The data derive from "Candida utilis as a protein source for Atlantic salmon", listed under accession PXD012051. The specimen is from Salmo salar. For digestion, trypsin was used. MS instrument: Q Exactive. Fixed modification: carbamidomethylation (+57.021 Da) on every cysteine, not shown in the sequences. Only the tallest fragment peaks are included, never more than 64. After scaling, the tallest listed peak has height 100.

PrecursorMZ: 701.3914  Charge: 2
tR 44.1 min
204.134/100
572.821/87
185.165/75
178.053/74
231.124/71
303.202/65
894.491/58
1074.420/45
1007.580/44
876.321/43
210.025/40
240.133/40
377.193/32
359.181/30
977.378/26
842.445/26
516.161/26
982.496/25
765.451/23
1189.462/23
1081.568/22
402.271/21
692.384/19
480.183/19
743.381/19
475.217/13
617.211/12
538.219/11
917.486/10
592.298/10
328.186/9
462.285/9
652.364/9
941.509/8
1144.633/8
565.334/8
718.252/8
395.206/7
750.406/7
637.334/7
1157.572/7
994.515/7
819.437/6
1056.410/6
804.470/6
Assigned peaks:
y2: 204.134
y3: 303.202
y4: 402.271
y5: 565.334
y6: 652.364
y7: 765.451
y8: 894.491
y9: 1007.580
y10: 1144.633
y10^2: 572.821
b3: 395.206
b5: 637.334
b6: 750.406
b2-H2O: 240.133
b3-H2O: 377.193
b7-H2O: 819.437
b8-H2O: 982.496
b9-H2O: 1081.568
prec-H2O^2: 692.384
Sequences that fit:
1. EKHIELSYVVGK - 0.99
Elemental formula: C64H104N16O19
Explained intensity: 48%
Backbone bonds with an ion: 9 of 11
Protein match: Alpha-2-macroglobulin (LOC106580921, A0A1S3NRT6)
Protein's organism: Salmo salar
Order not fixed by the main ion series: E1-K2, G11-K12